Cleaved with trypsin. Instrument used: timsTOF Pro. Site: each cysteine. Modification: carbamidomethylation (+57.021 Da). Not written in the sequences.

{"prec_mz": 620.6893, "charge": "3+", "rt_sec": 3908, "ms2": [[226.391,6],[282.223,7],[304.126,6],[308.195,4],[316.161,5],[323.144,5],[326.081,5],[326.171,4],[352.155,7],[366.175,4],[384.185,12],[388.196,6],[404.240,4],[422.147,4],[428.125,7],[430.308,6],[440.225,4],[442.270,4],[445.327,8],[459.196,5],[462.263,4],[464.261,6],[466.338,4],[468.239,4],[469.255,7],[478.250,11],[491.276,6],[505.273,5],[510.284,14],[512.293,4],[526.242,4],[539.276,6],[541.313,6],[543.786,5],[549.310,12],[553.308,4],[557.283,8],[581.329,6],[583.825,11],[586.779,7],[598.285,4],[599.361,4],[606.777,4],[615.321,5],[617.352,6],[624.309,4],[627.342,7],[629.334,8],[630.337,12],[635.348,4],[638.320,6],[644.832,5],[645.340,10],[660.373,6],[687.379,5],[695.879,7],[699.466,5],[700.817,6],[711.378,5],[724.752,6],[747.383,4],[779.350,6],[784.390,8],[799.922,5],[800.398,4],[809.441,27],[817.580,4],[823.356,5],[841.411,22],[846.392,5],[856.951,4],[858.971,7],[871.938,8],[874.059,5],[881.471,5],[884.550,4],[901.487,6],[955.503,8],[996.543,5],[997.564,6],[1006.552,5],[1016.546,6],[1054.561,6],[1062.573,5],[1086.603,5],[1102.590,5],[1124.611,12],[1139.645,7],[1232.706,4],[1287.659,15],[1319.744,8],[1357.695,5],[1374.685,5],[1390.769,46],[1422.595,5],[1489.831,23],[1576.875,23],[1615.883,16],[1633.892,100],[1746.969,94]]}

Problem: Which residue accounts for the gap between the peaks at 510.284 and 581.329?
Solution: The spacing comes out at 71.045. That corresponds to alanine (A), residue mass 71.037.

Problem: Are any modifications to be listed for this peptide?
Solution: No, there is none to report.

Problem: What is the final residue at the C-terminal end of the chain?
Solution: It is lysine (K).

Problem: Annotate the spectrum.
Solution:
326.17  int PDL
440.23  int ARPD
510.28  y4
581.33  y5
660.37  y12(2+)
687.38  y13-17(2+)
695.88  y13(2+)
1232.71  y11
1319.74  y12
1390.77  y13
1489.83  y14
1576.88  y15
1615.88  y16-18
1633.89  y16
1746.97  y17

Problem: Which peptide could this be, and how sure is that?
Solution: {"ILGSVASARPDLVAYSIK": "99%"}